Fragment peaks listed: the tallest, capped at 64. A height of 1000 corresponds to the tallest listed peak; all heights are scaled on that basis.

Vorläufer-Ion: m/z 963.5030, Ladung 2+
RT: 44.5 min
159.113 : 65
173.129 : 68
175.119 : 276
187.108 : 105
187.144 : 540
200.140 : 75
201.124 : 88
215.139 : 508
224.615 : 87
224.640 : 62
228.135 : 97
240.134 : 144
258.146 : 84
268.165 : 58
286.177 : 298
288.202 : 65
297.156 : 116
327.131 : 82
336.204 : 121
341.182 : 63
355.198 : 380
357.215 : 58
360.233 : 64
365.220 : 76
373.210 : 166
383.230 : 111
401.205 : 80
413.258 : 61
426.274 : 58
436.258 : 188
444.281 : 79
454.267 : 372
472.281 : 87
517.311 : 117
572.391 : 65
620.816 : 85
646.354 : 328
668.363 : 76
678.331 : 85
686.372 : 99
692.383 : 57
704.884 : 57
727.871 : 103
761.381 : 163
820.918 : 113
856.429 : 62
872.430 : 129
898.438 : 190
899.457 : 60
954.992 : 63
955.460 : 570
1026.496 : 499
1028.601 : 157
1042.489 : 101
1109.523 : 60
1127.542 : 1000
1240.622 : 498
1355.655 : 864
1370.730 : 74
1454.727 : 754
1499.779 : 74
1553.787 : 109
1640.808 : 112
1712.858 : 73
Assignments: 159.11 is int(SV-CO) | 175.12 is y1 | 187.11 is int(SV) | 187.14 is a2 | 215.14 is b2 | 240.13 is int(ASV-H2O) | 258.15 is int(ASV) | 268.17 is b3-H2O | 286.18 is b3 | 288.20 is y2 | 355.20 is b4-H2O | 357.22 is int(ASVV) | 373.21 is b4 | 401.21 is int(SVVD) | 444.28 is a5 | 454.27 is b5-H2O | 472.28 is b5 | 517.31 is y4 | 620.82 is y11^2 | 646.35 is y5 | 668.36 is b7-H2O | 678.33 is y12^2 | 686.37 is b7 | 727.87 is y13^2 | 761.38 is y6 | 820.92 is y15^2 | 856.43 is y16^2 | 898.44 is y7 | 954.99 is parent-NH3^2 | 955.46 is y8 | 1026.50 is y9 | 1109.52 is y10-H2O | 1127.54 is y10 | 1240.62 is y11 | 1355.66 is y12 | 1454.73 is y13 | 1553.79 is y14 | 1640.81 is y15
Candidates:
  TLASVVDITAGHDEQTIR (prob. 99%)
Elemental formula: C81H136N24O30
Monoisotopic mass: 1924.9854 Da
Precursor error: +3.1 ppm
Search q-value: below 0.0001
Measured neutral mass: 1924.991 Da
Order not fixed by the main ion series: T1-L2, Q15-T16

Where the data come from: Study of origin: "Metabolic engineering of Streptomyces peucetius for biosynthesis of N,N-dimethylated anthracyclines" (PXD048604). Biological source: Streptomyces peucetius subsp. caesius. Cleaved with trypsin. Instrument used: Q Exactive HF. Fragmentation used: HCD.